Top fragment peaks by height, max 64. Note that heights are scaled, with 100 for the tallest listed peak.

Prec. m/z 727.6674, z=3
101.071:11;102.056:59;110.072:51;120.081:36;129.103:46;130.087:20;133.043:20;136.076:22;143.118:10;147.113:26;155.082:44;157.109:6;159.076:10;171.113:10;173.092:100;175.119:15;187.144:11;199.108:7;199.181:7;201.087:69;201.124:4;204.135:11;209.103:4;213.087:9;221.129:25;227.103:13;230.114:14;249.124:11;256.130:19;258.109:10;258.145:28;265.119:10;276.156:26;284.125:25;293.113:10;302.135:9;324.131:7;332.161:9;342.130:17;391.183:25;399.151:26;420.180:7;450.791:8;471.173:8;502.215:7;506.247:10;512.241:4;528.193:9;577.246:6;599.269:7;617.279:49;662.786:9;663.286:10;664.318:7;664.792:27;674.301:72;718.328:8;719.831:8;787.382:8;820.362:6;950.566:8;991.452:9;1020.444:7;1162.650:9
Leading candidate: AETFTFHADIC(cam)TLPE(cam)DEK
Confidence: uncertain
Close rivals: AETFTFH(cam)ADIC(cam)TLPEDEK (outside chance)
Positional isomers that this scan does not fully resolve.
Measured neutral mass: 2179.980 Da
Peak assignments (best match): 102.056 = Imm-E | 110.072 = Imm-H | 120.081 = Imm-F | 129.103 = y1-H2O | 130.087 = y1-NH3 | 133.043 = Imm-C(cam) | 147.113 = y1 | 173.092 = a2 | 201.087 = b2 | 209.103 = internal-HA | 221.129 = internal-TF-CO | 249.124 = internal-TF | 258.145 = y2-H2O | 276.156 = y2 | 284.125 = b3-H2O | 302.135 = b3 | 324.131 = internal-HAD | 391.183 = y3 | 399.151 = internal-PE(cam)D | 528.193 = internal-PE(cam)DE | 577.246 = y4 | 674.301 = y5 | 787.382 = y6 | 1020.444 = b9

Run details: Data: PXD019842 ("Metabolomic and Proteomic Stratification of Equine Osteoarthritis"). Taxonomy: Equus caballus. The sample: material: synovial fluid; extract: native (no depletion). The peptides result from digestion with trypsin. Spectra were acquired on Q Exactive.